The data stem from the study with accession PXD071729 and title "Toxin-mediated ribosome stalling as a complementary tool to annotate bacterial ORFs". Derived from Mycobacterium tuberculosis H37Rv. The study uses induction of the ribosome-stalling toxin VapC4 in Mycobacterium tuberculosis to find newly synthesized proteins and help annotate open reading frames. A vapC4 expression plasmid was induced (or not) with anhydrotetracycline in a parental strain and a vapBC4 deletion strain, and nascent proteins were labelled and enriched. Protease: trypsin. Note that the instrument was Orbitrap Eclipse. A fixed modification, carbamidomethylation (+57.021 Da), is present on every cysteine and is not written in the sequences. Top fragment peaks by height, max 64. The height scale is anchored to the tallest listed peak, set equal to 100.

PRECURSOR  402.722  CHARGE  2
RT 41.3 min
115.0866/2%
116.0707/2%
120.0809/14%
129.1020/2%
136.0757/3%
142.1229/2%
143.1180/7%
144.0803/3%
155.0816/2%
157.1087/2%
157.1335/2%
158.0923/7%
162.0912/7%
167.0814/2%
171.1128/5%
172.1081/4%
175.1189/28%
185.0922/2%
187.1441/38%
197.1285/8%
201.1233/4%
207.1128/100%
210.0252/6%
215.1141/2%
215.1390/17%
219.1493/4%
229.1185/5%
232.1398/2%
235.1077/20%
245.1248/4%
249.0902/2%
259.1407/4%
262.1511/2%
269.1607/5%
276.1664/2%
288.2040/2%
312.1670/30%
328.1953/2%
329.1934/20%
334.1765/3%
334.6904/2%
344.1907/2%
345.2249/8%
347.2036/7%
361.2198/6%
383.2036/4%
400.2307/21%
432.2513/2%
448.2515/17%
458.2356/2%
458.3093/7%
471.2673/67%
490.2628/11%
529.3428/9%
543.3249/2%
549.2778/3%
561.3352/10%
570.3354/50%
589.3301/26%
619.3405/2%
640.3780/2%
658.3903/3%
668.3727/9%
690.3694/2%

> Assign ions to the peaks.
y1+ (175.1189) | y2+ (232.1398) | y3+ (329.1934) | y4+ (400.2307) | y5+ (471.2673) | y6+ (570.3354) | b2+ (235.1077) | b3+ (334.1765) | y1-H2O+ (157.1087) | y1-NH3+ (158.0923) | y2-NH3+ (215.1141) | y3-NH3+ (312.1670) | y4-NH3+ (383.2036) | b5-H2O+ (458.2356) | a2+ (207.1128) | internal VA-CO (143.1180) | internal PG (155.0816) | internal VA (171.1128) | imm F (120.0809)

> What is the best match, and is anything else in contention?
SFVAAPGR (secure)
Likely co-fragmented peptide: M[Oxidation]EAIGIR, charge 2, m/z 403.22; its peaks: y2+ (288.2040) | y3+ (345.2249) | y4+ (458.3093) | y5+ (529.3428) | y6+ (658.3903)